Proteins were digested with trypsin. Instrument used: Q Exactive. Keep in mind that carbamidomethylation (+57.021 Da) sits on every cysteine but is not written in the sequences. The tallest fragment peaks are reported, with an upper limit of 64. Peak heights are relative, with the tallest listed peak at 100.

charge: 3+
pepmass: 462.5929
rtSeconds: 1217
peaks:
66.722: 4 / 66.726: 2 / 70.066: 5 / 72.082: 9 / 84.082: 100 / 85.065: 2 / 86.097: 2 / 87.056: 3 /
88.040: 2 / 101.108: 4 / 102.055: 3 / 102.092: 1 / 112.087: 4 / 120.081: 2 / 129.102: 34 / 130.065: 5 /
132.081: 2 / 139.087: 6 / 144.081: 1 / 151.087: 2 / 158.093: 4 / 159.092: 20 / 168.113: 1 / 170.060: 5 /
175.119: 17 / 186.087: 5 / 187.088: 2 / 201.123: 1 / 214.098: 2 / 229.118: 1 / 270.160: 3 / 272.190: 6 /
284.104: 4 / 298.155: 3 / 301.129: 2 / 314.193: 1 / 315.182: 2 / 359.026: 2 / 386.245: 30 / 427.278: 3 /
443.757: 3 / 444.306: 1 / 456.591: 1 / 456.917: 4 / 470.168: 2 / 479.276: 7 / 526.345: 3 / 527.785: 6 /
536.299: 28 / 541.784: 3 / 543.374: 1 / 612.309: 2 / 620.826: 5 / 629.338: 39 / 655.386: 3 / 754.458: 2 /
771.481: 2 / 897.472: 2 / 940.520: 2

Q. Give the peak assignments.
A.
72.082,imm. V
84.082,imm. K-17
86.097,imm. L/I
87.056,imm. N
88.040,imm. D
101.108,a1
102.055,imm. E
112.087,imm. R-17
158.093,b2(2+)
159.092,imm. W
175.119,y1
186.087,int. NA
201.123,int. VE-28
229.118,int. VE
272.190,y4(2+)
298.155,b2-17
301.129,int. WN
314.193,y2-17
315.182,b2
386.245,y6(2+)
427.278,y3-17
443.757,y7(2+)
444.306,y3
456.591,precursor-18(3+)
456.917,precursor-17(3+)
479.276,y8(2+)
526.345,y4-17
527.785,y9-17(2+)
536.299,y9(2+)
543.374,y4
620.826,y10-17(2+)
629.338,y10(2+)
655.386,y5-17
754.458,y6-17
771.481,y6
940.520,y8-17

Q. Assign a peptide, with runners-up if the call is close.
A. KWNADVEVIRR
Est. probability: 0.99
Other candidates: n/a